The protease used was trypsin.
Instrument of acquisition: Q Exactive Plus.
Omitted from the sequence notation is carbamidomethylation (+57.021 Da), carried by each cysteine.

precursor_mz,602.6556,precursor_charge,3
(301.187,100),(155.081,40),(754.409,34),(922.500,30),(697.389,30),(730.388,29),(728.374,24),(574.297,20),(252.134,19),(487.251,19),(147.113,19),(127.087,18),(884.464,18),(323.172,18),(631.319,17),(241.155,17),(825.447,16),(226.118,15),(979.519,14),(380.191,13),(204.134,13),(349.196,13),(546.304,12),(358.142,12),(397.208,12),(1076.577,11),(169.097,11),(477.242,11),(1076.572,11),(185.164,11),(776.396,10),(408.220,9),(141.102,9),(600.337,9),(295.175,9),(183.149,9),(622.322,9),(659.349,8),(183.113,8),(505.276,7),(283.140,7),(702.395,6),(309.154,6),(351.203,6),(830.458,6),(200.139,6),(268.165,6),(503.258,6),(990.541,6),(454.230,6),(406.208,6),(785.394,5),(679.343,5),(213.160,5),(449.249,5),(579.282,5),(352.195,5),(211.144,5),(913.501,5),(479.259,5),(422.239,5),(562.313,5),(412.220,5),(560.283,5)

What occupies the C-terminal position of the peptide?
It is lysine (K).

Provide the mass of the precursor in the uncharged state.
1804.945 Da; that is (m/z − 1.00728) times 3.

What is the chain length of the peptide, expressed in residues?
Residues: 21.

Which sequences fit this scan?
VGPPGPPGAPGPAGPLGEPGK
Confidence: 99%

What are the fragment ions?
127.087 int GP-CO; 141.102 int AP-CO; 147.113 y1; 155.081 int GP; 169.097 int AP; 183.149 int PL-CO; 204.134 y2; 211.144 int PL; 226.118 int PGA; 252.134 int GPP; 268.165 int GPL; 283.140 int GAPG; 301.187 y3; 309.154 int GPPG; 323.172 int PPGA; 349.196 y7 2+; 351.203 b4; 380.191 int PGAPG; 397.208 int PLGE; 406.208 int PGPPG; 408.220 b5; 412.220 y4-H2O; 477.242 int PGPPGA; 487.251 y5; 503.258 int PPGPPG; 505.276 b6; 600.337 y6; 659.349 b8; 697.389 y7; 702.395 a9; 730.388 b9; 754.409 y8; 825.447 y9; 884.464 b11; 922.500 y10; 979.519 y11; 1076.572 y12

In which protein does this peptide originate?
Collagen type V alpha 2 chain (COL5A2, A0A8C0N620), residues 917 to 937.

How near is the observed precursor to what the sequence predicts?
Calc. m/z 602.6563, error -1.2 ppm.

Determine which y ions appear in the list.
y1, y2, y3, y5, y6, y7, y8, y9, y10, y11 and y12.

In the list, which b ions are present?
b4, b5, b6, b8, b9 and b11.